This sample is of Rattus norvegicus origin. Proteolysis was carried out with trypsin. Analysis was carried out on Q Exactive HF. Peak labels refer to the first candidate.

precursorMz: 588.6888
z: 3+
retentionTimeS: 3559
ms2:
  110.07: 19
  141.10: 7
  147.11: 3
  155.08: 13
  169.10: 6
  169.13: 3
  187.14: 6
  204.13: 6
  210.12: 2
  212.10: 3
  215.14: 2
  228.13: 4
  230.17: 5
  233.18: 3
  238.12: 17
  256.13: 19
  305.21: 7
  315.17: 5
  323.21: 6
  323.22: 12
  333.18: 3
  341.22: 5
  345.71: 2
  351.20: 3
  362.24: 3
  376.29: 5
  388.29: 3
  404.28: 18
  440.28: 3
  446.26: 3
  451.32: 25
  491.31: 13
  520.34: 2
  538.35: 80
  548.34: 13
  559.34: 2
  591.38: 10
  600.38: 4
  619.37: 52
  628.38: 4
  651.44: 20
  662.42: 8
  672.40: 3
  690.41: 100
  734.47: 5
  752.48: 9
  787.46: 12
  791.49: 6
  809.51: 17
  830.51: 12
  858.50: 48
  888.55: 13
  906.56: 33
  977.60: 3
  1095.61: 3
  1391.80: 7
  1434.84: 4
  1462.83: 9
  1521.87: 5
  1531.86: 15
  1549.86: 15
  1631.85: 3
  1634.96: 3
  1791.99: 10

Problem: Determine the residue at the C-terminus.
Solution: Lysine, written K.

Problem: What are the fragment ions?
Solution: int AP-CO (141.10); int PG (155.08); int AP (169.10); int TI-CO (187.14); int TI (215.14); int PGT-H2O (238.12); int PGT (256.13); cleaved tag (305.21); a1 (376.29); b1 (404.28); y1 (451.32); b2 (491.31); a3 (520.34); y2 (538.35); b3 (548.34); a4 (591.38); b4 (619.37); y11-H2O++ (628.38); y3 (651.44); a5 (662.42); b5-H2O (672.40); b5 (690.41); y4-H2O (734.47); y4 (752.48); b6 (787.46); y5-H2O (791.49); y5 (809.51); a7 (830.51); b7 (858.50); y6-H2O (888.55); y6 (906.56); y7 (977.60); b10-H2O (1095.61)

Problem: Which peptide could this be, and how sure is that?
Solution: {"(tmtpro)-VSGAAPAPGTISK(tmtpro)": 0.99}

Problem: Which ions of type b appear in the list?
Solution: b1, b2, b3, b4, b5, b6 and b7.